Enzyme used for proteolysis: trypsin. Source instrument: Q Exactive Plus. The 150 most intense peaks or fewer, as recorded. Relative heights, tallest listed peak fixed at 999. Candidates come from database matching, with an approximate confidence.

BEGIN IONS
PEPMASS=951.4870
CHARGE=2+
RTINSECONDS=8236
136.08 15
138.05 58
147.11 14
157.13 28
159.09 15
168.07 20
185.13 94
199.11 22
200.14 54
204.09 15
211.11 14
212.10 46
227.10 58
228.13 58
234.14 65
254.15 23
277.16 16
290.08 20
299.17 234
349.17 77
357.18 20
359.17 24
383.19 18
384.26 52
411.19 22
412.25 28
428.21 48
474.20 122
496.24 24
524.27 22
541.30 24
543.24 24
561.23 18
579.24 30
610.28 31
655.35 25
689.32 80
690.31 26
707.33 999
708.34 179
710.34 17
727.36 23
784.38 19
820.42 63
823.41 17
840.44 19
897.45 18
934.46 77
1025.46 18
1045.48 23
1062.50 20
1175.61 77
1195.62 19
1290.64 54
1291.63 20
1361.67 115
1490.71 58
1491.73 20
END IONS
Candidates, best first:
* LANLEADLQNIPNFDSK, probability 99%
Mods: none; Elemental formula: C83H132N22O29; Intensity explained: 86%; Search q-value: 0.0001; Residues the ladder does not order: L1-A2
Peaks accounted for:
- y1+, 147.11
- y2+, 234.14
- y3+, 349.17
- y4+, 496.24
- y5+, 610.28
- y6+, 707.33
- y7+, 820.42
- y8+, 934.46
- y10+, 1175.61
- y11+, 1290.64
- y12+, 1361.67
- y13+, 1490.71
- b2+, 185.13
- b3+, 299.17
- b4+, 412.25
- b5+, 541.30
- b7+, 727.36
- b8+, 840.44
- b11+, 1195.62
- y6-H2O+, 689.32
- y6-NH3+, 690.31
- y9-NH3+, 1045.48
- b5-NH3+, 524.27
- b7-NH3+, 710.34
- b8-NH3+, 823.41
- a2+, 157.13
- a4+, 384.26
- int NL-CO, 200.14
- int PN, 212.10
- int NL, 228.13
- int NLE, 357.18
- int PNF, 359.17
- int ANLE, 428.21
- int PNFD, 474.20
- y6+ isotope, 708.34
- y11+ isotope, 1291.63
- y13+ isotope, 1491.73